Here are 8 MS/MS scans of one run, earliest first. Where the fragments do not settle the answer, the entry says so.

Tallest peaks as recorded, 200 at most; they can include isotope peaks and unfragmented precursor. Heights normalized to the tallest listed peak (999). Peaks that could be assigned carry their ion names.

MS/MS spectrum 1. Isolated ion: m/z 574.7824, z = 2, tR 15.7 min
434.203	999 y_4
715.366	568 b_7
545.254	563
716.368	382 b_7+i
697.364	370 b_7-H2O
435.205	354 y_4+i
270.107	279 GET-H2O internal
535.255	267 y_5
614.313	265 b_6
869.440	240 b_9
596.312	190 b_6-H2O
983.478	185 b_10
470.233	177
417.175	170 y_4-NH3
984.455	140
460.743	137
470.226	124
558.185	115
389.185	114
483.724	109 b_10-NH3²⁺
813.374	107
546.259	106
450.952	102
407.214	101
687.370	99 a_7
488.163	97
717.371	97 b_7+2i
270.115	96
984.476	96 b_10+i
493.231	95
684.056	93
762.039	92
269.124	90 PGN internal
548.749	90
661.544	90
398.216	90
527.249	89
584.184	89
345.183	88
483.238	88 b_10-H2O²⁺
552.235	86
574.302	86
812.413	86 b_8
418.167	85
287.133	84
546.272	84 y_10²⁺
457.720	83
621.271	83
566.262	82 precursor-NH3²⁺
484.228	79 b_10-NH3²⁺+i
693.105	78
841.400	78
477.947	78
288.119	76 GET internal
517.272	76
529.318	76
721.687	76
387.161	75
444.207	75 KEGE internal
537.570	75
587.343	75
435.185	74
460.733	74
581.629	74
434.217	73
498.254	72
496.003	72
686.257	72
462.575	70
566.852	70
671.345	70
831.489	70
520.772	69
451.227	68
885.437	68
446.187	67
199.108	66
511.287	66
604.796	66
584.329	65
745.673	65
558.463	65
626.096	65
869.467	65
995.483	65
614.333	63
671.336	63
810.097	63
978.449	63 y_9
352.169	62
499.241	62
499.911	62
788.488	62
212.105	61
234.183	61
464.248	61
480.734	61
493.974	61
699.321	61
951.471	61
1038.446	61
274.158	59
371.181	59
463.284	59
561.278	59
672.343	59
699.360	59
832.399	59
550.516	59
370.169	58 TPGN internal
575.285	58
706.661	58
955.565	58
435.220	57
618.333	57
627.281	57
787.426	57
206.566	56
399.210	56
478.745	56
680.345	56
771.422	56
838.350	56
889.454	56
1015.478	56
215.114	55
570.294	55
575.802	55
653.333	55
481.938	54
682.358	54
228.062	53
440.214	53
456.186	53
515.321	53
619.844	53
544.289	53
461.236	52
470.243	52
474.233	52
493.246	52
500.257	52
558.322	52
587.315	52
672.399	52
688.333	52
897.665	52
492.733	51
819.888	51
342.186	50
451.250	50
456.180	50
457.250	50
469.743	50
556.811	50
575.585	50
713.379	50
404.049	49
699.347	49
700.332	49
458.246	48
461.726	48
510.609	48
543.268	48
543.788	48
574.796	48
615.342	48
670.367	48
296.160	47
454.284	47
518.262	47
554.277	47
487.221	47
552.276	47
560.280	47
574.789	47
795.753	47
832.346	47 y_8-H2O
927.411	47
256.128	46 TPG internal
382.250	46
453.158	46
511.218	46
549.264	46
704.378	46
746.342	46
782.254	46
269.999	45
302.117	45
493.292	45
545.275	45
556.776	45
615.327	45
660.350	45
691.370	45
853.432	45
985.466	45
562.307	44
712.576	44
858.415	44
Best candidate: GLKEGETPGNF (98%)
Formula: C50H77N13O18
Mass error: -0.6 ppm
Bonds covered: 7 of 10
From protein: Testican-2 (Spock2, Q9ER58)
Protein's organism: Mus musculus

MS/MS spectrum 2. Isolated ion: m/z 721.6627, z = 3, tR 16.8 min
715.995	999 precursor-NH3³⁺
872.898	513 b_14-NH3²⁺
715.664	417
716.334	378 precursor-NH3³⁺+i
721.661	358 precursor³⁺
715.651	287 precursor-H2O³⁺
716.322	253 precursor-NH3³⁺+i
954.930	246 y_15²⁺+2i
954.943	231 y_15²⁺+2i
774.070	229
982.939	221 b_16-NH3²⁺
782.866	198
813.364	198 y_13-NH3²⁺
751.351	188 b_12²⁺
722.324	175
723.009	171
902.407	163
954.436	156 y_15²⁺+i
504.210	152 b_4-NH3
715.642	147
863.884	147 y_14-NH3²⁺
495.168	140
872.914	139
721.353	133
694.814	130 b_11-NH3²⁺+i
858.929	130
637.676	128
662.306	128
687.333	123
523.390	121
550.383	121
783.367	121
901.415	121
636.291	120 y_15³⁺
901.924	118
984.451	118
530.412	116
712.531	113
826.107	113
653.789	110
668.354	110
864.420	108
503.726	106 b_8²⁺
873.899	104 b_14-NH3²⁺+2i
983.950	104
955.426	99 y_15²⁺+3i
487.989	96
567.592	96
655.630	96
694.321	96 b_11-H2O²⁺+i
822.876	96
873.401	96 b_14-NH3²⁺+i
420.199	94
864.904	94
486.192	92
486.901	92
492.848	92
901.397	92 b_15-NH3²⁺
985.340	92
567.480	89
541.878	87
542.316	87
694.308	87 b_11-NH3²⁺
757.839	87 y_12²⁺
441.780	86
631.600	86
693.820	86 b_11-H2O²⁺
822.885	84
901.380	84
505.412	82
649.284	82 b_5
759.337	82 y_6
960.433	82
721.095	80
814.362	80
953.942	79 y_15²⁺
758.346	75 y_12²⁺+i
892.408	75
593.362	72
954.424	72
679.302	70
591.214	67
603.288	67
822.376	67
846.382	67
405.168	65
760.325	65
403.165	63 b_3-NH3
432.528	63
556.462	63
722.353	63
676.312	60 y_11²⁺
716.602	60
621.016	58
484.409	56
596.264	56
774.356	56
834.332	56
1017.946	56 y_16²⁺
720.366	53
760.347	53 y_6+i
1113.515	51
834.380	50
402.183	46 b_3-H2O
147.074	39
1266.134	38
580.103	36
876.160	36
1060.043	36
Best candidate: QQYTQYGHNQRPPYGYY (70%); another sequence or form (30%)

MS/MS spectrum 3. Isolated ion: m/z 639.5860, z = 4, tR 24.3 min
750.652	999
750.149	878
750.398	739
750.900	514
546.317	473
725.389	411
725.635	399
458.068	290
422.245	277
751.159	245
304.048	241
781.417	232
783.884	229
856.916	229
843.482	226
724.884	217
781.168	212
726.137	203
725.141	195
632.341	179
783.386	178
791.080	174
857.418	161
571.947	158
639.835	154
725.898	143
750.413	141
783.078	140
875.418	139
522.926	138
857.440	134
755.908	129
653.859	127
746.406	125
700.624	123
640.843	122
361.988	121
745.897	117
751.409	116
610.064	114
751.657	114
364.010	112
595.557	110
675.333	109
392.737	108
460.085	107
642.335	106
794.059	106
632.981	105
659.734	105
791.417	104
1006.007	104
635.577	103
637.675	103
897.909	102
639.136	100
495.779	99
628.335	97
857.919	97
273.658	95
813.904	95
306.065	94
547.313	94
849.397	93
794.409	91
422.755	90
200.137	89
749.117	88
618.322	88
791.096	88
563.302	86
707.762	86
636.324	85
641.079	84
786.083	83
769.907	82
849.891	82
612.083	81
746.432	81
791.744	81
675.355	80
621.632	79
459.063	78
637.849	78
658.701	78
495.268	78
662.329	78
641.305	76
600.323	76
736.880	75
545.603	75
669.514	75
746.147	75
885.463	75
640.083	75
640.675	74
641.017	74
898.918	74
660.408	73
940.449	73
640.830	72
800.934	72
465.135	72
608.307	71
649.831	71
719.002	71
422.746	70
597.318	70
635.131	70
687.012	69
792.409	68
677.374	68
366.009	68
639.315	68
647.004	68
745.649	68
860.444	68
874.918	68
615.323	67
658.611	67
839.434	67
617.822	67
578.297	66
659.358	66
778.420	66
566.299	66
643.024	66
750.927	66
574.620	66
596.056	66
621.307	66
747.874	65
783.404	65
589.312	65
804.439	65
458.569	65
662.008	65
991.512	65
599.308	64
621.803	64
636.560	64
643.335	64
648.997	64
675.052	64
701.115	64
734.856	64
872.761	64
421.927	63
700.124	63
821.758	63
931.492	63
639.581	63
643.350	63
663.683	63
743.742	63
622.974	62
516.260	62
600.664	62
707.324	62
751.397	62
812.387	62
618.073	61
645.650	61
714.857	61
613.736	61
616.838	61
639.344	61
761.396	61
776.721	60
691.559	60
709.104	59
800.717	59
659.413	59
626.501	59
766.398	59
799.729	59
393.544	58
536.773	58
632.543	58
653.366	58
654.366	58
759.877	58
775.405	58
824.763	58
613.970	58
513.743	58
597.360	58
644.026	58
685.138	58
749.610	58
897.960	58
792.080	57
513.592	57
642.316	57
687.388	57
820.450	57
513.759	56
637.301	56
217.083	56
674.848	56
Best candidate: no confident match

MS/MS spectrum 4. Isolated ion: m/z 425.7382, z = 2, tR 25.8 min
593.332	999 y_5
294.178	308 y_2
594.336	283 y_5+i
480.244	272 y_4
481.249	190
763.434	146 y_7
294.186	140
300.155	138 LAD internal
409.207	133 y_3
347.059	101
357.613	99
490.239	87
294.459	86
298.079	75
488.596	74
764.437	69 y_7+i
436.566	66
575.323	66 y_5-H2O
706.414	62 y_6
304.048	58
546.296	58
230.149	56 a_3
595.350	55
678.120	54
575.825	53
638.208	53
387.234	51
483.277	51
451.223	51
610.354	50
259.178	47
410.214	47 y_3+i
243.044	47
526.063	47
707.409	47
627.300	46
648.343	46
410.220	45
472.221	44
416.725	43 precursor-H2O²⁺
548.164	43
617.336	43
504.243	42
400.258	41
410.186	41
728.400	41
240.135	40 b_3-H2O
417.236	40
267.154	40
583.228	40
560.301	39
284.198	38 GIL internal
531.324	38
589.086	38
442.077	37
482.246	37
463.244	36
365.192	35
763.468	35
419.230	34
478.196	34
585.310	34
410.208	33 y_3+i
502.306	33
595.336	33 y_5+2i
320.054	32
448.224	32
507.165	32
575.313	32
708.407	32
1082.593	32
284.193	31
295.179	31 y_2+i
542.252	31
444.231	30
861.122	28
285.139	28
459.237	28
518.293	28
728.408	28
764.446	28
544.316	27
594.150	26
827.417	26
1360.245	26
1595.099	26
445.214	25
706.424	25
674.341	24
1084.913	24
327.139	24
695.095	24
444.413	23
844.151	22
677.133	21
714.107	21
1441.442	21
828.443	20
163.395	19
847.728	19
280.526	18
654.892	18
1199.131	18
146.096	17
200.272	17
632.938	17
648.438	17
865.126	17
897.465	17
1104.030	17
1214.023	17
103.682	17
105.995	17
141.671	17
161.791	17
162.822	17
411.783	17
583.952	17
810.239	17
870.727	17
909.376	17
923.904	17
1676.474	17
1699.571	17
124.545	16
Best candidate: SGILADFK (98%)
Formula: C39H63N9O12
Mass error: +2.6 ppm
Bonds covered: 6 of 7
From protein: 4-aminobutyrate aminotransferase, mitochondrial (Abat, P61922)
Protein's organism: Mus musculus

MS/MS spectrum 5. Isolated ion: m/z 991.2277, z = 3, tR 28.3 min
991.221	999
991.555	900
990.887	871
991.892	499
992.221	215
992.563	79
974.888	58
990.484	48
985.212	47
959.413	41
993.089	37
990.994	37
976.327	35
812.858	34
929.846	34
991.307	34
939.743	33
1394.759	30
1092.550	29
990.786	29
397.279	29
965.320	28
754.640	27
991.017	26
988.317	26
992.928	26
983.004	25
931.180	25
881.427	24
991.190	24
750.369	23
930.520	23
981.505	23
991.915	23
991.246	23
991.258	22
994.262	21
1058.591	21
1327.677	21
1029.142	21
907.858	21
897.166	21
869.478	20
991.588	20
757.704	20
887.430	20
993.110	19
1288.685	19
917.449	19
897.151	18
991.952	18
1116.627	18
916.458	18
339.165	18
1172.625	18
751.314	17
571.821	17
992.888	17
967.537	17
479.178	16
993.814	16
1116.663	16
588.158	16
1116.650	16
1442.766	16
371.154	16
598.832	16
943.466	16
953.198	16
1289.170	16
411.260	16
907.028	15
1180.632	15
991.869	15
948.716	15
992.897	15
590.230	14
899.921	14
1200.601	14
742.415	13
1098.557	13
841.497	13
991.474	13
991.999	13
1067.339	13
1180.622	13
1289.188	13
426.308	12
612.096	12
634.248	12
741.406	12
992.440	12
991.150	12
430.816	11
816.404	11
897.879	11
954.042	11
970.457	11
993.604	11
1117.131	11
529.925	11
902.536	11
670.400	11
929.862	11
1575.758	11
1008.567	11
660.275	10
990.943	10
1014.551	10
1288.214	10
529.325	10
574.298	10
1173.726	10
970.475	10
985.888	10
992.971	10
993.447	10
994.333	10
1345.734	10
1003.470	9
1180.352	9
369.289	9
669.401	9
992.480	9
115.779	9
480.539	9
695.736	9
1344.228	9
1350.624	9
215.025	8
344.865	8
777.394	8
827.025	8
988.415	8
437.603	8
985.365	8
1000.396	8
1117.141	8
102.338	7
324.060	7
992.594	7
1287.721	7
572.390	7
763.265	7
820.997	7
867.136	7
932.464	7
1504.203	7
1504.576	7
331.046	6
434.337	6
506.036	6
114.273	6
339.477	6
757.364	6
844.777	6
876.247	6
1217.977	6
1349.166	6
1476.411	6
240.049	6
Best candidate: no peptide assigned

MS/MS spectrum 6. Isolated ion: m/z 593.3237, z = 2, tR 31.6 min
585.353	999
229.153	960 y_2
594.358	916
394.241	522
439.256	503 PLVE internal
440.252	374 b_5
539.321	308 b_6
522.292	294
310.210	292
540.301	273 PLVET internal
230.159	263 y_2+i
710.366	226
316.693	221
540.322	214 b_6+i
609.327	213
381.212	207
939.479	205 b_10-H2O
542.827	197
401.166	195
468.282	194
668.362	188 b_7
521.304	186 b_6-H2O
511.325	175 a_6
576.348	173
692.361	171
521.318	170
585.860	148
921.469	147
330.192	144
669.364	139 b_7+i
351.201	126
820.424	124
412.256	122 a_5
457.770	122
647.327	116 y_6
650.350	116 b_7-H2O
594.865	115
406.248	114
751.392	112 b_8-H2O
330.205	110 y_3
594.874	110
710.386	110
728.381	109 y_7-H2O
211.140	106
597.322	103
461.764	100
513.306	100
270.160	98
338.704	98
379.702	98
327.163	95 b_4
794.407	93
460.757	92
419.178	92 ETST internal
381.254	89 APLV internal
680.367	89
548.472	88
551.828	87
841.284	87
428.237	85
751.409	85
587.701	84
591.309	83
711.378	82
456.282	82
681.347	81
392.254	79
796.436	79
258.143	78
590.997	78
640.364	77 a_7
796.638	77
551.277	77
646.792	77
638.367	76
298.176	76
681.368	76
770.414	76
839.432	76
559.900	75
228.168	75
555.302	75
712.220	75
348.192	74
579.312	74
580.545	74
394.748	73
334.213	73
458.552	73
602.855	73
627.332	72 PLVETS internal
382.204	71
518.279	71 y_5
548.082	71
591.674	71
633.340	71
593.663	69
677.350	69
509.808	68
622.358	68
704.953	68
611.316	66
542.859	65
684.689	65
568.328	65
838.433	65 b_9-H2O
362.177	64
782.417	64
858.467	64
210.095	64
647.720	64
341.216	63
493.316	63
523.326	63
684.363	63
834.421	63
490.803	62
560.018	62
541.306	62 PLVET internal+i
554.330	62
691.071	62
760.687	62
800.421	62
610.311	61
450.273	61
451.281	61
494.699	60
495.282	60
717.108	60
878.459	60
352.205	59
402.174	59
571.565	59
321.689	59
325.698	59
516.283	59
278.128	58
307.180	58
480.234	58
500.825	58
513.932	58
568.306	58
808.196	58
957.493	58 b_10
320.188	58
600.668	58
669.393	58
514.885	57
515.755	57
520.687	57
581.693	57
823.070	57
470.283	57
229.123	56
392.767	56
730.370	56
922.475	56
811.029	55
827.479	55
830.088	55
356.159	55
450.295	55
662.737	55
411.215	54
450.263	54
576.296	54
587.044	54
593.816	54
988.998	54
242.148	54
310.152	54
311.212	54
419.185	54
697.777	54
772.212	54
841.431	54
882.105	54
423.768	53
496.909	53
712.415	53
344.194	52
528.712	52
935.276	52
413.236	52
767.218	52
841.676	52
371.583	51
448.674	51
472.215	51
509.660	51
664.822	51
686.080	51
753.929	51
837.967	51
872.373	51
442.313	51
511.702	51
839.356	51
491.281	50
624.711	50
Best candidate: ASAPLVETSTPL (95%)
Formula: C52H88N12O19
Mass error: +3.4 ppm
Bonds covered: 6 of 11
From protein: ProSAAS (Pcsk1n, Q9QXV0)
Protein's organism: Mus musculus

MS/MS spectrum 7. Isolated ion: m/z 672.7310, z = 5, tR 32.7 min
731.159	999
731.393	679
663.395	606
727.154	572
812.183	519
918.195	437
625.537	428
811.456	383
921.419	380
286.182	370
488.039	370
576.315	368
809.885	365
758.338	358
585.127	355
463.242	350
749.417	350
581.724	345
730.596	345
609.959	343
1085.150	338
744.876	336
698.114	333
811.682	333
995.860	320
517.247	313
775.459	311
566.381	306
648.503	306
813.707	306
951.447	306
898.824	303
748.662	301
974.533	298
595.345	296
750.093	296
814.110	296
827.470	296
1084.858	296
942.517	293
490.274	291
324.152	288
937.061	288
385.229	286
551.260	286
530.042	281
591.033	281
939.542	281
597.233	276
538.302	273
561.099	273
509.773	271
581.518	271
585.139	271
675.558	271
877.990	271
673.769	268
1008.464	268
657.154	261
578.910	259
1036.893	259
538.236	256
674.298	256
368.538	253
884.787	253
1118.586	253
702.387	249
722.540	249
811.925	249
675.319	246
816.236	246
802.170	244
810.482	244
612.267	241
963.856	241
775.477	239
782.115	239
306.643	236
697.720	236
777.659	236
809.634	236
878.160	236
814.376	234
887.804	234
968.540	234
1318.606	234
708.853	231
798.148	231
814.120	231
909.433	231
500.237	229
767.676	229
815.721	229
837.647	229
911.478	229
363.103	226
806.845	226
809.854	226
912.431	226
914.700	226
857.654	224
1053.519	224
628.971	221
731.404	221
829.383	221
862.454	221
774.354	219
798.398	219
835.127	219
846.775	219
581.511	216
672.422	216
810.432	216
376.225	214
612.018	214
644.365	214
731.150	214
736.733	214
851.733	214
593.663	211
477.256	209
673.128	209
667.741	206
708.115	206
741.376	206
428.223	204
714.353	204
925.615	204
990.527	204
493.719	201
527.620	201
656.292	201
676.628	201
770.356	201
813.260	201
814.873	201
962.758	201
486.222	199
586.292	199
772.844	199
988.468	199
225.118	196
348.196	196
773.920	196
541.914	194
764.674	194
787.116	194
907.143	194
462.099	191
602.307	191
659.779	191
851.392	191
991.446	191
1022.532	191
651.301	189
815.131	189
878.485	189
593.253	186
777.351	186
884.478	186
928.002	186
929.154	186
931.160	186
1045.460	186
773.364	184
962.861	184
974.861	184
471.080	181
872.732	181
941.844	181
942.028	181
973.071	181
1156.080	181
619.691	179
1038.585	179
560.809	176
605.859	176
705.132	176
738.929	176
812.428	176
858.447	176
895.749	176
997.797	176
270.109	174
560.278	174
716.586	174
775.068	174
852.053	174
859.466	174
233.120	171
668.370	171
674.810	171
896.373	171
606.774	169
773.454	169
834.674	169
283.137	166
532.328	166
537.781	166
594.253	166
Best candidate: not identified

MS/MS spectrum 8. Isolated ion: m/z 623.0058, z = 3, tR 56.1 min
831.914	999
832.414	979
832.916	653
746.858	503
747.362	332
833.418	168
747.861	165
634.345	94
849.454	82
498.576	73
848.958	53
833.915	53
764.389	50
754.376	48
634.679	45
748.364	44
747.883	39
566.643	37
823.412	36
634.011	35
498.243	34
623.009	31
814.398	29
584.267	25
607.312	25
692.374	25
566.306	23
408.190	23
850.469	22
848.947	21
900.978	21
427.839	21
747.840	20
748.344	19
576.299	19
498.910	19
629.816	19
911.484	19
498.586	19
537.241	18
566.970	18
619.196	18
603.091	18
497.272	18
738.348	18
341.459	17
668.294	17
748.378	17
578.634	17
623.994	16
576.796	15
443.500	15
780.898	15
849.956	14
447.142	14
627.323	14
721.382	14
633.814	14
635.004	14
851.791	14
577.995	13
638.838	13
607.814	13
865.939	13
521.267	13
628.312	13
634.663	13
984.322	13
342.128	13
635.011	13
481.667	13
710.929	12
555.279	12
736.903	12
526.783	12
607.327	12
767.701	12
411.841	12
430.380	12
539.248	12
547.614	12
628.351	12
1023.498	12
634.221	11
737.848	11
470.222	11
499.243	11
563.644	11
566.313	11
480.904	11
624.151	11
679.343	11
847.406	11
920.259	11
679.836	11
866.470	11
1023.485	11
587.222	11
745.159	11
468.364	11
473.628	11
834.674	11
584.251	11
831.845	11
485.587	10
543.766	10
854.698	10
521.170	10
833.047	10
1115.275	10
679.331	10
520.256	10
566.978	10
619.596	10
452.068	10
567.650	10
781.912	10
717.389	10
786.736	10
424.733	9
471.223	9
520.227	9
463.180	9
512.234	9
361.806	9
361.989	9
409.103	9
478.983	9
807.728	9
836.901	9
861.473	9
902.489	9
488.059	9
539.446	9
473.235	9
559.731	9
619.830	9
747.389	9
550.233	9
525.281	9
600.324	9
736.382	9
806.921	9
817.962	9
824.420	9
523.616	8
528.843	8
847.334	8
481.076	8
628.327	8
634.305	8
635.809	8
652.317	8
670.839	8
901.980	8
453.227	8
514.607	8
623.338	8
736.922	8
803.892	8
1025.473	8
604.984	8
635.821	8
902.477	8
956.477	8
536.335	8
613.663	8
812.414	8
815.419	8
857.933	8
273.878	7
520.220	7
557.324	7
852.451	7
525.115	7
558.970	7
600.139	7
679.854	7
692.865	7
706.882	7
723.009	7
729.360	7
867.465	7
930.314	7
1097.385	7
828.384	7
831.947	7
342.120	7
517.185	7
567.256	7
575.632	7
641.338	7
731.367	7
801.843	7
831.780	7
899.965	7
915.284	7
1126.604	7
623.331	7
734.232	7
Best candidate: no reliable match

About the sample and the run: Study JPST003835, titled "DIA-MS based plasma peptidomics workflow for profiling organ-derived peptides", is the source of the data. The sample analysed here came from Mus musculus. Experimental condition: material: cerebellum; extract: endogenous peptide extract. No protease step here; the peptides were measured undigested. MS/MS acquired on timsTOF HT.